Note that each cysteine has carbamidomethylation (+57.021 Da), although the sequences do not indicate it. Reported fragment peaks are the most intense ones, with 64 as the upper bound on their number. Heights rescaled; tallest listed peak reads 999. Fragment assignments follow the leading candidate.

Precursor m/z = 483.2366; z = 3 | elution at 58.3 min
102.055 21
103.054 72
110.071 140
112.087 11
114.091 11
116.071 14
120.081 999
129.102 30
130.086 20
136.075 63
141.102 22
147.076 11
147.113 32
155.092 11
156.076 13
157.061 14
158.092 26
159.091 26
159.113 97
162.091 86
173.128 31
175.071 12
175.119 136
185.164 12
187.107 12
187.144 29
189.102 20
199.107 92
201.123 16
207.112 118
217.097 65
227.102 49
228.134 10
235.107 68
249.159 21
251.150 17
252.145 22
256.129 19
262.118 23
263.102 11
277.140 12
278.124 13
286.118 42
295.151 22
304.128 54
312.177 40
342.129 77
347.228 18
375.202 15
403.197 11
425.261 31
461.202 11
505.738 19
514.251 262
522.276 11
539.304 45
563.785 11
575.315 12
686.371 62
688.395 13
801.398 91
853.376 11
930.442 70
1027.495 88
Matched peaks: 175.119 y1 +R; 312.177 y2 +H; 425.261 y3 +L; 539.304 y4 +N; 686.371 y5 +F; 801.398 y6 +D; 930.442 y7 +E; 1027.495 y8 +P; 514.251 y8++; 563.785 y9++ +V; 235.107 b2 +FS; 158.092 y1-NH3; 295.151 y2-NH3; 522.276 y4-NH3; 505.738 y8-NH3++; 217.097 b2-H2O; 304.128 b3-H2O; 403.197 b4-H2O; 207.112 a2; 147.076 SS-CO internal; 157.061 SS-H2O internal; 159.113 SV-CO internal; 175.071 SS internal; 187.107 SV internal; 199.107 PE-CO internal; 227.102 PE internal; 228.134 NL internal; 251.150 LH internal; 262.118 FN internal; 263.102 DF internal; 342.129 PED internal; 375.202 FNL internal; 102.055 E immonium; 110.071 H immonium; 112.087 R-NH3 immonium; 120.081 F immonium
Best match: FSSVPEDFNLHR [99%]
PTMs: none
Precursor mass error: -0.8 ppm
Intensity explained: 80%
From protein: 2-oxoglutarate dehydrogenase, mitochondrial (bma-ogdh-1, A0A0H5S5J7)
Position in protein: 621-632
Species: Brugia malayi
Observed mass: 1446.688 Da

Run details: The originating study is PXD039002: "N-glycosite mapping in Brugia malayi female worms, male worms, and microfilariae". This sample is of Brugia malayi origin. Experimental condition: material: microfilariae; time: microfilariae; treatment: PNGase F deglycosylation in 18O water; extract: total tryptic peptides (no enrichment). The protease here was trypsin. Fragmentation by HCD; spectra measured on Q Exactive.